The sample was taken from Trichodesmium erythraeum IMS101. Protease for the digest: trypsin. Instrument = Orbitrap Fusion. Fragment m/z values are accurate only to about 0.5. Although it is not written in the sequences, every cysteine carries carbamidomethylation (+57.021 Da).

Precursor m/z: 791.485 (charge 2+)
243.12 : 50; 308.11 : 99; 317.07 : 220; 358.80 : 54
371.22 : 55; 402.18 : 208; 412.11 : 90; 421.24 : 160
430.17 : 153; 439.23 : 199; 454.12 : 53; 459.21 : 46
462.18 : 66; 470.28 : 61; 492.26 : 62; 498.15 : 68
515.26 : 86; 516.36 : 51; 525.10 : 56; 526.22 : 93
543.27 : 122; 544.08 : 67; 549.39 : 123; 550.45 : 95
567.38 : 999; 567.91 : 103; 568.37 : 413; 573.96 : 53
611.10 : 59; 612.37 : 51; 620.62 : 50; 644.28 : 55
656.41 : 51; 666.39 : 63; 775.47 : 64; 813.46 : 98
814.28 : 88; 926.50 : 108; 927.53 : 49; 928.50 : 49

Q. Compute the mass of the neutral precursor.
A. 1580.955 Da, the result of (m/z minus 1.00728) times 2.

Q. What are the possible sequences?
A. SDNLLILFVPPILK (0.99)

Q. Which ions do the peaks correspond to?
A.
470.28 → y4
567.38 → y5
666.39 → y6
813.46 → y7
926.50 → y8
317.07 → b3
430.17 → b4
543.27 → b5
656.41 → b6
243.12 → y2-NH3
549.39 → y5-H2O
412.11 → b4-H2O
525.10 → b5-H2O
526.22 → b5-NH3
402.18 → a4
515.26 → a5
927.53 → y8 isotope